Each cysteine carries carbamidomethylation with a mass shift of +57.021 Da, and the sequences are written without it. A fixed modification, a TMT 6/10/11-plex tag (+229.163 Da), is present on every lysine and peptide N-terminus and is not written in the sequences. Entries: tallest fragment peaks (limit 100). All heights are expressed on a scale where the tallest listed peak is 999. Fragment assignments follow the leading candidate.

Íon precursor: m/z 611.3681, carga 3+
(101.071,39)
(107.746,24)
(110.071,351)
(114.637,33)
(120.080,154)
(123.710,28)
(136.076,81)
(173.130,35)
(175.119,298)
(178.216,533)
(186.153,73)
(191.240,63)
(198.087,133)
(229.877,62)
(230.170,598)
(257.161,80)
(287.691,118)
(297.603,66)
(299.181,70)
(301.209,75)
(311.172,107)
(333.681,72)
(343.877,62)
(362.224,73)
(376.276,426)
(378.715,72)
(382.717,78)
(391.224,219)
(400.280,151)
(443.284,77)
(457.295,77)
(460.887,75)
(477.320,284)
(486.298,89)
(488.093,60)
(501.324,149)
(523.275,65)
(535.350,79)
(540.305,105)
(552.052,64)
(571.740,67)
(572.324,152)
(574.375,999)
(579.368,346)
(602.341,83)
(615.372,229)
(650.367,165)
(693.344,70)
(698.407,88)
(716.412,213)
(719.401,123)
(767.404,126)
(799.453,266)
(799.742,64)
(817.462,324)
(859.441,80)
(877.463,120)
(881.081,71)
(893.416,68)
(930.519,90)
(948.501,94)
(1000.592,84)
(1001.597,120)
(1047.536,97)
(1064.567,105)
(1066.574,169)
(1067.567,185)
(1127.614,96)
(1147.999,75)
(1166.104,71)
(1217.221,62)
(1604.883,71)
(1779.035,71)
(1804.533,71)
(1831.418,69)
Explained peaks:
m/z 574.375: y3
m/z 230.170: cleaved tag
m/z 376.276: y1
m/z 817.462: b6
m/z 477.320: y2
m/z 799.453: b6-H2O
m/z 615.372: b4
m/z 716.412: b5
m/z 400.280: b2
m/z 501.324: b3
m/z 287.691: y3^2
m/z 1127.614: b9-H2O
m/z 698.407: b5-H2O
m/z 301.209: b1
m/z 101.071: imm. Q
Putative IDs: {"AVTNTTLQSIPTK": 0.99}
Formula: C75[13C]8H144N18[15N]2O25
Theoretical neutral mass: 1831.0821 Da
Precursor mass error: +0.2 ppm
Matched intensity: 39%
Cleavages seen: 9 of 12
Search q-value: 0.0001
Source protein: Protein phosphatase 1 regulatory subunit 3A (Ppp1r3a, Q99MR9)
Protein positions: 909-921
Precursor neutral mass: 1831.082 Da
Order taken from the database: L7-I10
Probably co-isolated: LNDFASAVR [z=2] - y1 175.119, b2 457.295, b3 572.324, y6 650.367, b6 877.463, b7 948.501

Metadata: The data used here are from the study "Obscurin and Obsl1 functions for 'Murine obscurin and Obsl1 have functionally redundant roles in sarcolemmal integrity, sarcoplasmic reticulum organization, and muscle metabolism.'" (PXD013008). The sample was sourced from Mus musculus. Experimental condition: run type: fraction series; material: tibialis anterior muscle. Digestion of the proteins employed trypsin. Note that the data were acquired on LTQ Orbitrap Elite with HCD fragmentation.